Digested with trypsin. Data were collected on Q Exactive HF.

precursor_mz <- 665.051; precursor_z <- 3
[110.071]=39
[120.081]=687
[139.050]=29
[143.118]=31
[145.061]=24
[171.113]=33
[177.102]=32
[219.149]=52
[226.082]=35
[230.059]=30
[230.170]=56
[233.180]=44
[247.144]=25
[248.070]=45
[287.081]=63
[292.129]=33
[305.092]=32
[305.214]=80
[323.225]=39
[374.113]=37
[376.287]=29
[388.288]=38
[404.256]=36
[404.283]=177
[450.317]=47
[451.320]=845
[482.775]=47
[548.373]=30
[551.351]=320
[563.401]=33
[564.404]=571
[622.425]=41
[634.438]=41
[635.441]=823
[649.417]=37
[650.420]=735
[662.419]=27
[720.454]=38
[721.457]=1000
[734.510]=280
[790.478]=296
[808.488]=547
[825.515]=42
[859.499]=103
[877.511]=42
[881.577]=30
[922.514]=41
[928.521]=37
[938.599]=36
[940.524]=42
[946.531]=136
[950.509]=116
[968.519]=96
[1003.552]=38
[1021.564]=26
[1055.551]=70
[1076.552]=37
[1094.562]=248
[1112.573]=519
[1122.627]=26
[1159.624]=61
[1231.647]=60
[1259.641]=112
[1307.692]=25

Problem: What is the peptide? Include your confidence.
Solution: (tmtpro)-VFVASC(cam)SGFVAIK(tmtpro)
Reliability: 0.99
Other contenders: nothing close

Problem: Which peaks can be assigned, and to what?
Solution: b4 721.457; y1 451.320; y3 635.441; b3 650.420; imm(F) 120.081; y2 564.404; b5 808.488; b8 1112.573; b2 551.351; b5-H2O 790.478; y4 734.510; b8-H2O 1094.562; b1 404.283; b6-H2O 950.509; b9 1259.641; b6 968.519; whole tag 305.214; b7 1055.551; int(C(cam)SG-H2O) 287.081; a9 1231.647; int(FV-CO) 219.149; int(SC(cam)) 248.070; a6 940.524; a3 622.425; y6 938.599; int(VA) 171.113; int(SGF) 292.129; int(C(cam)SG) 305.092; int(VA-CO) 143.118; int(SC(cam)-H2O) 230.059; y5 881.577; a1 376.287; int(FV) 247.144; int(SG) 145.061

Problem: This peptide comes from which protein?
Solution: SH3 domain binding glutamate-rich protein like 2 (Sh3bgrl2, A0ABK0LV52), residues 5 to 17.

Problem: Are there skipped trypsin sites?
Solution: None were missed.

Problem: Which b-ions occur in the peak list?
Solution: b1, b2, b3, b4, b5, b6, b7, b8 and b9.